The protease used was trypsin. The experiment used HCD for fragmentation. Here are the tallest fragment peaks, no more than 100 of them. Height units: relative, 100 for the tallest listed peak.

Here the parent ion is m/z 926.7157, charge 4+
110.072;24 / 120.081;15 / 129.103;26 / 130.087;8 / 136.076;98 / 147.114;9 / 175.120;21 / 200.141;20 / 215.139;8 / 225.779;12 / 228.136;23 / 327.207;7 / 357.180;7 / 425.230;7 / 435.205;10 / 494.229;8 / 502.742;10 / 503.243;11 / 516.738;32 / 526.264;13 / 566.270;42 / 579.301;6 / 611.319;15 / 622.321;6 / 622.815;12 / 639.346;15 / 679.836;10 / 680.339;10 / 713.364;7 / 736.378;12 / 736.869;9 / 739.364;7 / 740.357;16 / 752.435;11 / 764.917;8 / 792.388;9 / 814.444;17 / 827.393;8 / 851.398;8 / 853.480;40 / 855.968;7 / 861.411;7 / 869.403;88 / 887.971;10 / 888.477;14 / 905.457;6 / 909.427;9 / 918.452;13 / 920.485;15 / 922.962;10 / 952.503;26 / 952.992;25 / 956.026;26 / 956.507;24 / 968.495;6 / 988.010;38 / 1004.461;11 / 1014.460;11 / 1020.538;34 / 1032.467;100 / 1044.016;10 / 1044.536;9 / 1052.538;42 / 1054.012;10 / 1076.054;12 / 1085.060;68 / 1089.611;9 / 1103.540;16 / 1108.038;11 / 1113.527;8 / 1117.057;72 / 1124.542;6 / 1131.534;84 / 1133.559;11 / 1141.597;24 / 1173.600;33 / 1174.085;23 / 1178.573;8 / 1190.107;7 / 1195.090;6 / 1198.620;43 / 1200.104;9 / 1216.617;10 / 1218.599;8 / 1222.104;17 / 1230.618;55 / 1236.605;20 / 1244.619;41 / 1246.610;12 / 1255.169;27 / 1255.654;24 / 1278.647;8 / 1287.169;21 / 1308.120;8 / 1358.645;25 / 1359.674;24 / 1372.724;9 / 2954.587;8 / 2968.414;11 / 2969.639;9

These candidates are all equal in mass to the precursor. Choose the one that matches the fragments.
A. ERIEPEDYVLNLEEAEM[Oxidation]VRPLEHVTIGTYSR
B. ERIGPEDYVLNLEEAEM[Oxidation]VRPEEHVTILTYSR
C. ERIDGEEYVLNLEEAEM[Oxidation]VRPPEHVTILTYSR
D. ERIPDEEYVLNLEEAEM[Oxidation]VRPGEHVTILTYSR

Choose D, ERIPDEEYVLNLEEAEM[Oxidation]VRPGEHVTILTYSR.

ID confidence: secure
Assignments: H immonium at 110.072, Y immonium at 136.076, y1 at 175.120, int. LN-28 at 200.141, int. TI at 215.139, int. LN at 228.136, int. NLE at 357.180, b7^2 at 435.205, b8^2 at 516.738, y4 at 526.264, b9^2 at 566.270, b5 at 611.319, y5-17 at 622.321, b10^2 at 622.815, y5 at 639.346, b11^2 at 679.836, b11^2 M+1 at 680.339, b12^2 at 736.378, b6 at 740.357, y6 at 752.435, y13^2 at 764.917, b13-17^2 at 792.388, y14^2 at 814.444, b7-18 at 851.398, y7 at 853.480, y15-64^2 at 855.968, b7 at 869.403, y15^2 at 887.971, y15^2 M+1 at 888.477, y16^2 at 952.503, y17^2 at 988.010, b8-18 at 1014.460, y18-64^2 at 1020.538, b8 at 1032.467, y18-17^2 at 1044.016, y18^2 at 1052.538, y19-64^2 at 1085.060, y9 at 1089.611, a9 at 1103.540, y19-18^2 at 1108.038, b9-18 at 1113.527, y19^2 at 1117.057, b9 at 1131.534, y20-64^2 at 1141.597, y20^2 at 1173.600, y21-64^2 at 1198.620, y21-17^2 at 1222.104, y21^2 at 1230.618, b10 at 1244.619, y22-64^2 at 1255.169, y22-17^2 at 1278.647, y22^2 at 1287.169, b22^2 at 1308.120, y12 at 1372.724